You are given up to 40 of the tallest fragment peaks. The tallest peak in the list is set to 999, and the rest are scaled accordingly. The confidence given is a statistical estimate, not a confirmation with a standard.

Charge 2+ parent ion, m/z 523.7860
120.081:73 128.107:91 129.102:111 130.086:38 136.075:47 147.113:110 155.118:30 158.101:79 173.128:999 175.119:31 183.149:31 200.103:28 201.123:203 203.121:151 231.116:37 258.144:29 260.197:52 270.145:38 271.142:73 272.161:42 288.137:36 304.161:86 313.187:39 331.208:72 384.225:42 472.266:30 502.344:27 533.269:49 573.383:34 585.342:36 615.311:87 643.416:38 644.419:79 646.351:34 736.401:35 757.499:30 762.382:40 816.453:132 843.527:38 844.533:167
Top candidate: MVGLLSDVGR (firm)
Modified residues: none; Calculated mass: 1045.5590 Da; Mass error: -1.5 ppm; Cleavages seen: 6 of 9; Order not fixed by the main ion series: M1-V2, S6-D7, V8-G9
Assigned peaks: y1+ 175.119 | a2+ 203.121 | b2+ 231.116 | b3+ 288.137 | y3+ 331.208 | y5+ 533.269 | y6+ 646.351 | y8+ 816.453

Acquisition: Experimental condition: organism: Clostridium kluyveri-dominated enrichment culture; material: cell pellet; medium: mineral medium. Proteins were cut into peptides with trypsin. For these measurements the instrument was Q Exactive and fragmentation was done by HCD.